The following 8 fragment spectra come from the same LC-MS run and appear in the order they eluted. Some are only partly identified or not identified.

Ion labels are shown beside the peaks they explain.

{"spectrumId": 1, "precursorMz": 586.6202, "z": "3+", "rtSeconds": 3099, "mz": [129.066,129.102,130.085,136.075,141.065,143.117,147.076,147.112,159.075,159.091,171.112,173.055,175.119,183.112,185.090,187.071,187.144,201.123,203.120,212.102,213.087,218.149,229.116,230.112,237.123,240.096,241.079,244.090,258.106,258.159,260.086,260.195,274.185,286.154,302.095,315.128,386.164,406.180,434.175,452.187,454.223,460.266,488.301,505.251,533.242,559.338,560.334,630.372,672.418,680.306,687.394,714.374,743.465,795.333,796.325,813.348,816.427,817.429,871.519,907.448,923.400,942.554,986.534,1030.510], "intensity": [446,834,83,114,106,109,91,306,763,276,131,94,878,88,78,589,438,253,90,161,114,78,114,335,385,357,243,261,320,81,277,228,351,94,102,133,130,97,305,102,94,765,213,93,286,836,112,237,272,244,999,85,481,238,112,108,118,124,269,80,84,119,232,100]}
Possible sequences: unknown
Observed mass: 1756.839 Da
Several fragments fit a peptide of similar m/z: EQGHVFDQEGAVWVR (3+, m/z 586.29): y1 175.119; b2 258.106; y2 274.185; b3 315.128; b4 452.187; y3 460.266; y4 559.338; y5 630.372; y6 687.394; b7 813.348

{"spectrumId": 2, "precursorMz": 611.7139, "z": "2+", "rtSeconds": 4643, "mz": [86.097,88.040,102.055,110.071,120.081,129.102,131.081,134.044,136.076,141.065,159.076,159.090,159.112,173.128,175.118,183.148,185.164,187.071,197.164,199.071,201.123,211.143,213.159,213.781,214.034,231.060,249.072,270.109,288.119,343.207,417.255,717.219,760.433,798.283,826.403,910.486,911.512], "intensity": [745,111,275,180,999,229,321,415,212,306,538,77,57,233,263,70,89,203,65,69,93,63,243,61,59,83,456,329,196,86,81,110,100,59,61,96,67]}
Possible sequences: no confident match
Observed mass: 1221.413 Da

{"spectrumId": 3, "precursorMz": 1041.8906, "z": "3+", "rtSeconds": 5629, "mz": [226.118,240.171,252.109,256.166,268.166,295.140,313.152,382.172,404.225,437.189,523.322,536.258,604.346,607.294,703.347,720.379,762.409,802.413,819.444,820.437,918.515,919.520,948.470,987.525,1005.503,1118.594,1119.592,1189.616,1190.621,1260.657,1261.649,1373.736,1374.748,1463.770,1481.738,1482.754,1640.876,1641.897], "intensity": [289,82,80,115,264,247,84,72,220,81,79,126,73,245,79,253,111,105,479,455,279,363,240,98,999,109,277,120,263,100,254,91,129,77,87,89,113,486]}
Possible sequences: no reliable match
Observed mass: 3122.650 Da
Several fragments fit a peptide of similar m/z: NHANVAIVVSPQSYPGIIAAIGEGGTSLTQR (3+, m/z 1040.89): b2 252.109; y3 404.225; b4 437.189; b5 536.258; y5 604.346; b6 607.294; b7 720.379; y7 762.409; b8 819.444; b9 918.515; y9 948.470; y12 1189.616; y13 1260.657; y14 1373.736

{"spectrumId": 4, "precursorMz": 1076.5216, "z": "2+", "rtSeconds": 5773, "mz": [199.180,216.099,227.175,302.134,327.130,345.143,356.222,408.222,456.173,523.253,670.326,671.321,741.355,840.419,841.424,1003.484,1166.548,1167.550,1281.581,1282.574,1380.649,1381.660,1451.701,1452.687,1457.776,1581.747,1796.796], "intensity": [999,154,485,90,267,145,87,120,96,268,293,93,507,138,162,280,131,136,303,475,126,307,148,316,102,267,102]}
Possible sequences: no reliable match
Observed mass: 2151.029 Da
Several fragments fit a peptide of similar m/z: LIENTEAVDYYVAFDNFK (2+, m/z 1076.02): b2 227.175; y3 408.222; y4 523.253; y6 741.355; y8 1003.484; y9 1166.548; y10 1281.581; y11 1380.649

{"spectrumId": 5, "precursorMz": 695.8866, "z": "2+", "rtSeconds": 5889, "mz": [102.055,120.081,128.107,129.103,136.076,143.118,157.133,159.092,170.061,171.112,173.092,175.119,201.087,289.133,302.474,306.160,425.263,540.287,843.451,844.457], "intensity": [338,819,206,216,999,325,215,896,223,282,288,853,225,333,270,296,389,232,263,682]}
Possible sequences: no peptide assigned
Observed mass: 1389.759 Da

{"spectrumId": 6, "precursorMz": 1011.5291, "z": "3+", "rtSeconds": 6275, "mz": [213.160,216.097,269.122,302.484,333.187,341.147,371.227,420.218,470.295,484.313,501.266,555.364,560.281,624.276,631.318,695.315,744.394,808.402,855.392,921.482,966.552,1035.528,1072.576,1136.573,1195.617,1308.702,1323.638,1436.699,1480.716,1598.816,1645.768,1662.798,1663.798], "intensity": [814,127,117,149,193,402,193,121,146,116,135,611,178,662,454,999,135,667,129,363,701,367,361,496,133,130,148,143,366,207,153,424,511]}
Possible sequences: no peptide assigned
Observed mass: 3031.565 Da
Several fragments fit a peptide of similar m/z: IVVTGIGATSAIGGTAPENWTNLLAGM[Oxidation]SGTR (3+, m/z 1011.19): b2 213.160; y3 333.187; y4 420.218; b5 470.295; y6 624.276; y7 695.315; y8 808.402; y9 921.482; y10 1035.528; y11 1136.573; y13 1436.699; y15 1662.798

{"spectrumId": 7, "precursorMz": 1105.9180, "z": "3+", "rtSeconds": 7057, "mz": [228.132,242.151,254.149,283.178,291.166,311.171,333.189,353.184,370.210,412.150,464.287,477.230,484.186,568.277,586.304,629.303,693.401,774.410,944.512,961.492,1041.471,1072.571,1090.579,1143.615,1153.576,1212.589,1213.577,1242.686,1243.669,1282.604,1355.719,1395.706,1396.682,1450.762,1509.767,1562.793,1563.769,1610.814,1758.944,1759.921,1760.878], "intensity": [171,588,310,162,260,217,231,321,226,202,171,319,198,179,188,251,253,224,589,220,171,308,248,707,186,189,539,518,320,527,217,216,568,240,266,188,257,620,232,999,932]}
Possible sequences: no confident match
Observed mass: 3314.732 Da

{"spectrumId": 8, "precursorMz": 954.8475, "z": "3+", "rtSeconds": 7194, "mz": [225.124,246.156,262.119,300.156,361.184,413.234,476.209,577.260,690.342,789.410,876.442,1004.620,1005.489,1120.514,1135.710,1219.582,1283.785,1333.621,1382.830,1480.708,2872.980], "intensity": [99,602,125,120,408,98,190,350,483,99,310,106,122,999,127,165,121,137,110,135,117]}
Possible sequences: unidentified
Observed mass: 2861.521 Da
Several fragments fit a peptide of similar m/z: ELGLLTAKPVIFVFNVDESVLTDDAR (3+, m/z 954.52): y2 246.156; b3 300.156; y3 361.184; y4 476.209; y5 577.260; y6 690.342; y7 789.410; y8 876.442; y9 1005.489; y10 1120.514; b11 1135.710; y11 1219.582; y12 1333.621

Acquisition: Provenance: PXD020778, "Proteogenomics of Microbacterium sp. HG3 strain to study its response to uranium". The origin of the sample is Microbacterium sp. The study examines the proteome of Microbacterium sp. HG3 exposed to 10 µM uranyl nitrate compared with unexposed control cultures. Samples were taken 30 min, 4 h and 24 h after exposure, and spectra were searched against a protein database derived from the strain's complete genome. Experimental condition: strain: HG3. The digestion used trypsin. Analysis was carried out on Q Exactive HF.